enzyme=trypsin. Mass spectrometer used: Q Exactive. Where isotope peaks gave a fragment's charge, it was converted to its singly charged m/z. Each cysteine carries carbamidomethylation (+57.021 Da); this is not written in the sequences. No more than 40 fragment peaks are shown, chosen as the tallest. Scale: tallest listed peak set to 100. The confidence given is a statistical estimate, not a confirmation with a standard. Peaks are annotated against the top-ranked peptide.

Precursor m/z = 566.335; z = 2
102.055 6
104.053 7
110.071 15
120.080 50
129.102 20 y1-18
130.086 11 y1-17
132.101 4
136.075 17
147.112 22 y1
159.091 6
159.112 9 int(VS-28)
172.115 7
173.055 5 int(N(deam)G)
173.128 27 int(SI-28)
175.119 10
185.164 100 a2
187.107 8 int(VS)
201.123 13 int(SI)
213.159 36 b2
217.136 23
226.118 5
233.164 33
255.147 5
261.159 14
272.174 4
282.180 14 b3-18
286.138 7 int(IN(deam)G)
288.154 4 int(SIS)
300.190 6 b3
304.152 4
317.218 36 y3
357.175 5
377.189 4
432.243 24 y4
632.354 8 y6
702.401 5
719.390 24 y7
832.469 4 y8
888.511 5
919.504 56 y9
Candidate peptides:
#1 IVSISSIN(deam)GLK (0.99)
Modified residues: deamidation on N8 | Elemental formula: C50H90N12O17 | Calculated mass: 1130.6547 Da | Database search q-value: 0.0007 | Measured neutral mass: 1130.655 Da | Residues whose order the peaks leave open: I1-V2, S6-I7, G9-L10